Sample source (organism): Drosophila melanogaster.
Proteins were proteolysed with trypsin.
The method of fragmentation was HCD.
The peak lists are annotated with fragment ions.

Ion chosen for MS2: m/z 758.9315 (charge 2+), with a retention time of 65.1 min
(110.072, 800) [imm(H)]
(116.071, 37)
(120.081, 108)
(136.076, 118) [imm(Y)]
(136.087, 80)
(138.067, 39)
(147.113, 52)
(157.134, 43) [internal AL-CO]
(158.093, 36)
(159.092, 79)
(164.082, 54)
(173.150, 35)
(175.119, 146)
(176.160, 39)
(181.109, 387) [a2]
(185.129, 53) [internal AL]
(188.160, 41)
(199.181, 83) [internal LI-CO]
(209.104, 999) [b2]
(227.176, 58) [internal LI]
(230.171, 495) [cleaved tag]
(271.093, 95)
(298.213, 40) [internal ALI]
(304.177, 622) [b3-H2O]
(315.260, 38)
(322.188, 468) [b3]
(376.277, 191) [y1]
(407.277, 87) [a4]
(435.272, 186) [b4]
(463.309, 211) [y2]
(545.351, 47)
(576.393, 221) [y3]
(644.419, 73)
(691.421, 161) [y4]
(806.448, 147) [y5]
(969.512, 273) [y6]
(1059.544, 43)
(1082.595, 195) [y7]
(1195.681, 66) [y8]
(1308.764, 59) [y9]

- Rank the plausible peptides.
  HALIIYDDLSK(+229.16) (99%)

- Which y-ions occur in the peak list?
  y1, y2, y3, y4, y5, y6, y7, y8 and y9.

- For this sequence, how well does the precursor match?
  Since the calculated m/z is 758.9323, the error works out to -1.0 ppm.

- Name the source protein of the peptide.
  ATP synthase subunit alpha, mitochondrial (blw, P35381), residues 305 to 315.